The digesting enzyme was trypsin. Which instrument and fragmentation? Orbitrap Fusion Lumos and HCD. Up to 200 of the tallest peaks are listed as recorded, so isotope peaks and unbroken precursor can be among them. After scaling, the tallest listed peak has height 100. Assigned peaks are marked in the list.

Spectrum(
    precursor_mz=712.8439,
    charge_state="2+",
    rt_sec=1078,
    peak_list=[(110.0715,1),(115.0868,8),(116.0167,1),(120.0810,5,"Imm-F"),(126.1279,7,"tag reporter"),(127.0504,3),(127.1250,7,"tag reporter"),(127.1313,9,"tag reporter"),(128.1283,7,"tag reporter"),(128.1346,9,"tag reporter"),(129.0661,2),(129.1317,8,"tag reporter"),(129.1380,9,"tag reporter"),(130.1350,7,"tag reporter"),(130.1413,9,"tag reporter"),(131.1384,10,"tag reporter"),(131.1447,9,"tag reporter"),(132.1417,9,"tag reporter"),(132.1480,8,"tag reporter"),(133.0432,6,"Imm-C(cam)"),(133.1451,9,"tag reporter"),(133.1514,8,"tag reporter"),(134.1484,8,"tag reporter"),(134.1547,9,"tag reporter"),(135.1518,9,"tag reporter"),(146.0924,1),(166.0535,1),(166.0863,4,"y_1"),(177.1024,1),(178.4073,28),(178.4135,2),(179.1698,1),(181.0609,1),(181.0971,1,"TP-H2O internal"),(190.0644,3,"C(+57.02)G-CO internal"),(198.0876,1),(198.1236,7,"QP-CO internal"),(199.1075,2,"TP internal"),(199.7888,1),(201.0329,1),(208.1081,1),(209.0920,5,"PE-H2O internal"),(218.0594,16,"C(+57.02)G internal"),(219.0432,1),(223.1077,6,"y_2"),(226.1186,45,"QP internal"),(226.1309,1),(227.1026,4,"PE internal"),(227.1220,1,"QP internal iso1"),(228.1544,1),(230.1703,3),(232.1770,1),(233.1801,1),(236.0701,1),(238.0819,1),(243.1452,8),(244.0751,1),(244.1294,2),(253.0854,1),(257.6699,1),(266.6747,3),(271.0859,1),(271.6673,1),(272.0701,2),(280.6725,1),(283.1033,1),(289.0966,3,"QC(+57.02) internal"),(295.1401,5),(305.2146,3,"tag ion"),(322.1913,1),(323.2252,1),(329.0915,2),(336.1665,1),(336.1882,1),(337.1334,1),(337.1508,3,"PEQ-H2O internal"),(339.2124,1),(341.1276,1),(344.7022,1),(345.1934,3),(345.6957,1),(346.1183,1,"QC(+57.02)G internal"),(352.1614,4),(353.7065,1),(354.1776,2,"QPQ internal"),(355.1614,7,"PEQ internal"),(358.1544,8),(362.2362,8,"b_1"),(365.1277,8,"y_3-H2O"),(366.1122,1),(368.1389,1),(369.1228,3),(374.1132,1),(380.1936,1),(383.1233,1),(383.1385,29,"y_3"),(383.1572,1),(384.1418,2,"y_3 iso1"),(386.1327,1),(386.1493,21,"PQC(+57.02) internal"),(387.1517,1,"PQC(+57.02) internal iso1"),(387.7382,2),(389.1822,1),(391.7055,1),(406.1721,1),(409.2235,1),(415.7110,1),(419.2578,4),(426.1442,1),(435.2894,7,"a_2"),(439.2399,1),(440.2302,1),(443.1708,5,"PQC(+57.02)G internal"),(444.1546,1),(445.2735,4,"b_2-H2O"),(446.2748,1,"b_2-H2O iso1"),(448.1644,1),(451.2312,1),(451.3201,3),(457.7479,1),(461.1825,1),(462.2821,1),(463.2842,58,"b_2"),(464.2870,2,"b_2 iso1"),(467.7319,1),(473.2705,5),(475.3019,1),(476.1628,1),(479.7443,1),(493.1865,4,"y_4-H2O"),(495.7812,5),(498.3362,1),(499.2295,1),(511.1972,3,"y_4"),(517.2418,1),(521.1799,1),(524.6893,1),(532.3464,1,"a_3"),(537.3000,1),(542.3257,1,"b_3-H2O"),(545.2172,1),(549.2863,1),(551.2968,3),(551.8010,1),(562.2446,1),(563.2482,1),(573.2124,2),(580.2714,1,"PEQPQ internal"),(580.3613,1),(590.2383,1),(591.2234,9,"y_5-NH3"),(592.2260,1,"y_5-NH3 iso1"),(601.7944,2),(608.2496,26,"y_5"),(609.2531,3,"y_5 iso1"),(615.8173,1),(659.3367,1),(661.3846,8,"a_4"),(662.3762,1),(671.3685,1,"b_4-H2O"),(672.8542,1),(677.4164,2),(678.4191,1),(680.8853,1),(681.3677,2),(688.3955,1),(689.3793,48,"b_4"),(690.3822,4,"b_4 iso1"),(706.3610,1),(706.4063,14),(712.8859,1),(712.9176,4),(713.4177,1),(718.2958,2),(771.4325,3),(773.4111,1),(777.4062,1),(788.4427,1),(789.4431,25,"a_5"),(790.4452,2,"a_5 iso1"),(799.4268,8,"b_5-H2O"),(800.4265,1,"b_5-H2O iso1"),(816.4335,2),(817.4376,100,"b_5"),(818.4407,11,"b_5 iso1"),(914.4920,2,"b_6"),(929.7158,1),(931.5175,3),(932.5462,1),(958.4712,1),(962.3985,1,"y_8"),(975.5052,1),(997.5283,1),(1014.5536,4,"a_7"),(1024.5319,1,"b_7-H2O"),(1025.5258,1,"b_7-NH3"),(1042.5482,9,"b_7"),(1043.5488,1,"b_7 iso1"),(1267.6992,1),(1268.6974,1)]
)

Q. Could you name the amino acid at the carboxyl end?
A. F, that is, phenylalanine.

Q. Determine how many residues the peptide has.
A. Peptide length = 10 residues.

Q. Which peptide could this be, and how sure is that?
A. (+304.21)-GTPEQPQC(+57.02)GF
ID confidence: 99%
Other candidates: none in contention

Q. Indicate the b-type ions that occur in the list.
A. b1, b2, b4, b5, b6 and b7.

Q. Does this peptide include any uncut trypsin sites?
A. None present.

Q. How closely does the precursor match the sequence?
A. +0.4 ppm, based on a calculated m/z of 712.8436.

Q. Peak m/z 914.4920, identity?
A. Identity of m/z 914.4920: b_6 - the first 6 residues (GTPEQP), charge 1+.